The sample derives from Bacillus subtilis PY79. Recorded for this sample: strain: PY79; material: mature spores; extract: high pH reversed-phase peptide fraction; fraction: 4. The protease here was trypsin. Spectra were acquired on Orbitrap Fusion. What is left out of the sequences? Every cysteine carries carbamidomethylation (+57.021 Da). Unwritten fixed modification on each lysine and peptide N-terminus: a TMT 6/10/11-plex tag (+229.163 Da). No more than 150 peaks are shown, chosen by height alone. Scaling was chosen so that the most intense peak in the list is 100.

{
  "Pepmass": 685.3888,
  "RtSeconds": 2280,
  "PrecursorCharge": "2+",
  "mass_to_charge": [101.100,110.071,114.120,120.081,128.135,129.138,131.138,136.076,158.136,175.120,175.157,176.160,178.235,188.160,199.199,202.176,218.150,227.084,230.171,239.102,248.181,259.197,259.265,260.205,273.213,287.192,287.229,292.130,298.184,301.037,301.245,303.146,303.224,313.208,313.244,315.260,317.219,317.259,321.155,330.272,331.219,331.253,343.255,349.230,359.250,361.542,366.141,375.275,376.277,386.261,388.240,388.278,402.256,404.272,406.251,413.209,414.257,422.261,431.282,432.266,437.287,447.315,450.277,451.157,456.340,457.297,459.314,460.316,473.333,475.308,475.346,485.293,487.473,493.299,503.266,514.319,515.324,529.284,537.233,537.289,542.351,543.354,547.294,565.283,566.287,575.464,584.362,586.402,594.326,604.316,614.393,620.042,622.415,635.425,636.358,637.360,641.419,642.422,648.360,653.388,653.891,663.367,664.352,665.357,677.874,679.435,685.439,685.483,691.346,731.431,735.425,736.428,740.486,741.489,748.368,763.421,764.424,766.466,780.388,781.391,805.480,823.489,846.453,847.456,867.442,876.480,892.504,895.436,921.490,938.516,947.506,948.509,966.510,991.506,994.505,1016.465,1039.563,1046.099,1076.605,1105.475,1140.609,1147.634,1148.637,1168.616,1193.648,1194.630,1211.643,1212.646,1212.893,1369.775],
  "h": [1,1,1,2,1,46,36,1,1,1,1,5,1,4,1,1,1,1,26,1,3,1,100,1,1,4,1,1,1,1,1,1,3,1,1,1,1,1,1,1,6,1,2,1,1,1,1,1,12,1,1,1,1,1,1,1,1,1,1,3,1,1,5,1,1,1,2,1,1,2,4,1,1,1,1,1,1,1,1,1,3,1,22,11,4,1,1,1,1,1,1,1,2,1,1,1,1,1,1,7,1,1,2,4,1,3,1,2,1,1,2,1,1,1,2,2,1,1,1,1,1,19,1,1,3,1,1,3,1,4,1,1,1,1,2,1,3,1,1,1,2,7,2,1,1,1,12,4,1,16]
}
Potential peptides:
1) TTN(deam)GSGFVK 0.99
Modifications: deamidation on N3 | Theoretical neutral mass: 1368.7655 Da | Matched intensity: 48% | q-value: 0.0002 | Protein: Putative glycerophosphodiester phosphodiesterase YhdW (yhdW, O07592) | Residues: 55-63 | Species: Bacillus subtilis | Neutral mass: 1368.763 Da
Peak assignments:
120.081  Imm-F
128.135  tag reporter
129.138  tag reporter
131.138  tag reporter
230.171  tag ion
292.130  int(SGF)
303.224  a1+
331.219  b1+
359.250  y1-NH3+
376.277  y1+
404.272  a2+
414.257  b2-H2O+
432.266  b2+
475.346  y2+
529.284  b3-H2O+
547.294  b3+
604.316  b4+
622.415  y3+
679.435  y4+
691.346  b5+
748.368  b6+
766.466  y5+
805.480  y6-H2O+
823.489  y6+
867.442  a7+
895.436  b7+
921.490  y7-NH3+
938.516  y7+
966.510  a8+
994.505  b8+
1039.563  y8+
1369.775  precursor+